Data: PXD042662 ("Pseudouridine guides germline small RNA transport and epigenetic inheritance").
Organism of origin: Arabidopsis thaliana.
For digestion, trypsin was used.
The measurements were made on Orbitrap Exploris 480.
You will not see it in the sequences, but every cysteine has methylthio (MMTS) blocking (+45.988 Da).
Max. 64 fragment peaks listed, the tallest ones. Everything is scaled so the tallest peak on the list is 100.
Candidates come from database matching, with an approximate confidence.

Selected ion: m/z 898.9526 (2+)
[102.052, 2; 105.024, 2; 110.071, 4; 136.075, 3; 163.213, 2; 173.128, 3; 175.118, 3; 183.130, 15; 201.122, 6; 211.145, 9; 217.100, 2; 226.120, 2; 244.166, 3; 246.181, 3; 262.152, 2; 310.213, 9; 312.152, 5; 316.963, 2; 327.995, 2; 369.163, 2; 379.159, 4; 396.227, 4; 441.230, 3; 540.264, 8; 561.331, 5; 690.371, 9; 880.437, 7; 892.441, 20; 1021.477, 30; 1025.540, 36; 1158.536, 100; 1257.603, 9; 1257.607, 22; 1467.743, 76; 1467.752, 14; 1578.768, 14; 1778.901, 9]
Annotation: y1+ 175.118; y2+ 262.152; y5+ 561.331; y6+ 690.371; y8+ 892.441; y9+ 1021.477; y10+ 1158.536; y11+ 1257.607; y13+ 1467.743; b2+ 201.122; y14-H2O+ 1578.768; b3-H2O+ 312.152; a2+ 173.128; internal-PL 211.145; internal-PLV 310.213; Imm-H 110.071
Assignment: VTEPLVHESDESVISR (high)
PTMs: none | Formula: C76H125N21O29 | Calculated mass: 1795.8952 Da | Precursor neutral mass: 1795.891 Da